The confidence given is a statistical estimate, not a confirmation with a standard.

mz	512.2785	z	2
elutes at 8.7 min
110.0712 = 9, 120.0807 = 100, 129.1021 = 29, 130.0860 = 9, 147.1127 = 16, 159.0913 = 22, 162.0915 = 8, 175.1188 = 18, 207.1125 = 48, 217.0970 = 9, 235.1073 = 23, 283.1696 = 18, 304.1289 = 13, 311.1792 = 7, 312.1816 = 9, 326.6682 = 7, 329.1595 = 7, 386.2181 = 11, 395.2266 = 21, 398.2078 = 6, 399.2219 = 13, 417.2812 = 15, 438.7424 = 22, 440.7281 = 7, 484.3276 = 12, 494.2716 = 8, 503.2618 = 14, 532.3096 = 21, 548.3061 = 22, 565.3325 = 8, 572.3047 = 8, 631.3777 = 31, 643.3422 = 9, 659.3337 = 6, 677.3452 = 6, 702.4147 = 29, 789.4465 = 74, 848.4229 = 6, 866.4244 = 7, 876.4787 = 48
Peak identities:
- immonium F, 120.0807
- y(8), 789.4465
- a(2), 207.1125
- y(9), 876.4787
- y(6), 631.3777
- y(7), 702.4147
- y(1)-H2O, 129.1021
- b(2), 235.1073
- y(9)^2, 438.7424
- y(5), 532.3096
- y(8)^2, 395.2266
- y(1), 147.1127
- y(4), 417.2812
- b(3)-H2O, 304.1289
- y(8)-H2O^2, 386.2181
- b(2)-H2O, 217.0970
- y(1)-NH3, 130.0860
Best candidate: FSSAVDKAAK
Match probability: 99%
Competing matches: -
Modifications: none; Bond coverage: 7 of 9; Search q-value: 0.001; Protein's organism: Akkermansia muciniphila; Termini: one end was not made by the enzyme; Order not fixed by the main ion series: K7-A9

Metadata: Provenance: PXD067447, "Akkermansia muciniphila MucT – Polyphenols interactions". Derived from Akkermansia muciniphila ATCC BAA-835. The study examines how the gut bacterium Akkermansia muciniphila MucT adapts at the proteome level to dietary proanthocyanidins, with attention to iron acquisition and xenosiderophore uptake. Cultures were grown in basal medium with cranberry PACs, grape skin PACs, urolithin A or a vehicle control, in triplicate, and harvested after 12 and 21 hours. Cleavage enzyme: trypsin. Measured on Orbitrap Exploris 480 (HCD).